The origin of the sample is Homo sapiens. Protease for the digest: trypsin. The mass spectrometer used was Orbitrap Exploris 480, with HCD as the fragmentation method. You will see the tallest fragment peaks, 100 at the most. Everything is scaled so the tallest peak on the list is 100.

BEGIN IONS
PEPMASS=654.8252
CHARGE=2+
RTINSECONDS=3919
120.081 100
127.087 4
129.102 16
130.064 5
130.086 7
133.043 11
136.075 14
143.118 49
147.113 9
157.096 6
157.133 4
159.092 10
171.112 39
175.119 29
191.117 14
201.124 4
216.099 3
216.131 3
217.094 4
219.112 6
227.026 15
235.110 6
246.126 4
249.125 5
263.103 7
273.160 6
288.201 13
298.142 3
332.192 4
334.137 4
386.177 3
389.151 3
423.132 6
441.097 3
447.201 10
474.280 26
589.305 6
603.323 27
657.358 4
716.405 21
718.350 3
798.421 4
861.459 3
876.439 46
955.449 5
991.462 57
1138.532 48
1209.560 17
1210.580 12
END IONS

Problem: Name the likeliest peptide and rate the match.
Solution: VAFDC(+57.02)LEWIR 99%

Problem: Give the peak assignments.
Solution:
y1+: 175.12
y2+: 288.20
y3+: 474.28
y4+: 603.32
y5+: 716.41
y6+: 876.44
y7+: 991.46
y8+: 1138.53
y9+: 1209.56
b2+: 171.11
a2+: 143.12
internal AF-CO: 191.12
internal AF: 219.11
internal FD: 263.10
internal AFD: 334.14
internal DC(+57.02)L: 389.15
internal FDC(+57.02): 423.13
immonium F: 120.08
immonium C(cam): 133.04
immonium W: 159.09

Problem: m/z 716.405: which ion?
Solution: The peak at m/z 716.405 is the ion y5+, which here means the last 5 residues (LEWIR), charge 1+.

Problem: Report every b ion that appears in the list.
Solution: b2.

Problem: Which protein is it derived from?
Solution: RecQ-like DNA helicase BLM (BLM, P54132), residues 874 to 883.

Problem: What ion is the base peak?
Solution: You are looking at immonium F at m/z 120.081, which corresponds to the immonium ion of phenylalanine.